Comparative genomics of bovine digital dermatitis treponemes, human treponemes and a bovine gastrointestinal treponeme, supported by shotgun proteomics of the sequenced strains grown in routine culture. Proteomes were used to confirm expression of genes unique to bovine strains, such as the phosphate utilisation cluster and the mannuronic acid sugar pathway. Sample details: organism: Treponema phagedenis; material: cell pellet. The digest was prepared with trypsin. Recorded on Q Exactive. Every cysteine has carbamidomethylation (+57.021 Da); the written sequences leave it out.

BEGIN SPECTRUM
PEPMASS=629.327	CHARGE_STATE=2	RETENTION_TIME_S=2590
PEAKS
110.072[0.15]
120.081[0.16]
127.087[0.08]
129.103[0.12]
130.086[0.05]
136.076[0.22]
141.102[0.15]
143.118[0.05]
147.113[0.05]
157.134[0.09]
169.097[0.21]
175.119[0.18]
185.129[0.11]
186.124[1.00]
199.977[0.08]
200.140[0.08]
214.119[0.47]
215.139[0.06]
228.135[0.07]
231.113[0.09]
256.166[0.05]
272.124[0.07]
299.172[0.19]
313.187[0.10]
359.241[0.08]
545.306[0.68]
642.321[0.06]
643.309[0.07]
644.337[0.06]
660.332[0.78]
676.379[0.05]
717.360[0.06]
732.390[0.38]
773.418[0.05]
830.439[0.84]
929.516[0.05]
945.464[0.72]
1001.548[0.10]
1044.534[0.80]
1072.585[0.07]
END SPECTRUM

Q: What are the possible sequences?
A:
1. NVVDGIDGEAIR, probability 99%

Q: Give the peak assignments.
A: 157.134 [AI-CO internal]; 175.119 [y(1)]; 185.129 [AI internal]; 186.124 [a(2)]; 214.119 [b(2)]; 272.124 [VDG internal]; 313.187 [b(3)]; 359.241 [y(3)]; 545.306 [y(5)]; 642.321 [y(6)-H2O]; 643.309 [y(6)-NH3]; 660.332 [y(6)]; 773.418 [y(7)]; 830.439 [y(8)]; 945.464 [y(9)]; 1044.534 [y(10)]

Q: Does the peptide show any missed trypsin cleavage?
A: No.

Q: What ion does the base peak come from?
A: For m/z 186.124, the assignment is a(2): the first 2 residues (NV), charge 1+, minus CO.

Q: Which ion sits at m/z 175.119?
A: The m/z 175.119 peak is y(1), meaning the last residue (R), charge 1+.